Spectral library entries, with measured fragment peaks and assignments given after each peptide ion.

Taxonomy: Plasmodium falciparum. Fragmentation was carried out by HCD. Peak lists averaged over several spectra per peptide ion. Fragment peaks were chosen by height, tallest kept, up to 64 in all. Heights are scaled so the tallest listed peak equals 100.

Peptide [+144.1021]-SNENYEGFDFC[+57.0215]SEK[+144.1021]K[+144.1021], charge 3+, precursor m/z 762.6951
  (110.0706; 7)
  (127.0858; 5)
  (136.0750; 12) imm(Y)
  (145.1087; 15) intact tag
  (246.1926; 5)
  (282.2091; 6) y(2)²⁺
  (291.2143; 61) y(1)
  (346.1840; 5) b(2)
  (360.1983; 7)
  (374.2501; 22)
  (390.2473; 5) y(4)²⁺
  (419.3094; 8)
  (425.2958; 5)
  (438.2497; 13)
  (447.3023; 6)
  (470.2611; 10) y(5)²⁺
  (475.2261; 13) b(3)
  (487.3344; 6)
  (516.2538; 56)
  (536.7435; 7)
  (543.7957; 48) y(6)²⁺
  (544.3555; 10)
  (551.3348; 5)
  (557.6608; 5)
  (563.4131; 22) y(2)
  (573.3254; 9)
  (588.3840; 8)
  (589.2690; 28) b(4)
  (590.2593; 5)
  (601.3451; 6)
  (623.2700; 10)
  (627.3422; 14)
  (629.3361; 26)
  (630.2734; 6)
  (652.3861; 6)
  (674.3423; 5)
  (674.4429; 6) y(3)-H2O
  (674.8420; 5) y(8)²⁺
  (684.8581; 6)
  (702.4238; 7)
  (703.3571; 13) y(9)²⁺
  (721.3946; 12)
  (721.8929; 18)
  (724.3354; 6) a(5)
  (729.9035; 9)
  (730.4023; 100)
  (740.9292; 19)
  (752.3307; 12) b(5)
  (753.3939; 11)
  (753.8901; 14)
  (755.3562; 6)
  (757.0260; 6) parent-NH3³⁺
  (757.3544; 10) parent-NH3³⁺ 13C
  (758.3779; 13)
  (766.4283; 5)
  (779.4877; 14) y(4)
  (831.4703; 10)
  (872.4255; 5)
  (895.4633; 6)
  (907.4312; 5)
  (934.4176; 5)
  (935.4252; 5)
  (939.5139; 7) y(5)
  (1071.4873; 5)
Posterior probability: 99%

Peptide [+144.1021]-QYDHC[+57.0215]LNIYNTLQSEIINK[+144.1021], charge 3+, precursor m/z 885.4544
  (110.0716; 40) imm(H)
  (129.1024; 8)
  (136.0762; 26) imm(Y)
  (145.1085; 29) intact tag
  (159.0924; 17)
  (175.1196; 21)
  (198.0879; 9) int. NT-H2O
  (200.1403; 8) int. LN-CO
  (212.1037; 13)
  (216.0985; 11) int. NT
  (226.0833; 11)
  (227.1037; 10)
  (228.1352; 11) int. LN
  (228.1827; 7)
  (242.1509; 7) int. LQ
  (291.2159; 50) y(1)
  (292.1795; 10)
  (296.1251; 8)
  (297.1571; 12)
  (325.1519; 24)
  (404.3002; 7)
  (405.2596; 43) y(2)
  (410.6815; 16)
  (410.7454; 8)
  (424.2213; 9)
  (424.6792; 29) b(5)²⁺
  (454.3170; 8)
  (481.2213; 15) b(6)²⁺
  (492.2953; 8)
  (496.2721; 7)
  (518.3442; 36) y(3)
  (522.2855; 38)
  (524.2458; 14)
  (538.2430; 100) b(7)²⁺
  (540.2966; 27)
  (551.2602; 19) b(3)
  (553.2739; 11)
  (572.2746; 7)
  (580.7877; 17)
  (594.7855; 39) b(8)²⁺
  (595.3395; 9)
  (611.3699; 8)
  (621.3547; 28)
  (631.4293; 18) y(4)
  (639.3648; 22)
  (644.3761; 7)
  (688.3199; 17) b(4)
  (689.3355; 13)
  (717.3579; 17)
  (733.3393; 10) b(10)²⁺
  (757.4341; 10)
  (760.4704; 9) y(5)
  (774.8539; 12) b(11)-H2O²⁺
  (845.4452; 16)
  (847.5066; 27) y(6)
  (856.5048; 12)
  (958.5383; 24) y(7)-NH3
  (969.5899; 22)
  (975.5684; 14) y(7)
  (1075.4786; 21) b(7)
  (1082.6709; 18)
  (1188.5605; 12) b(8)
  (1201.6945; 14)
  (1219.7319; 12)
Posterior probability: 99%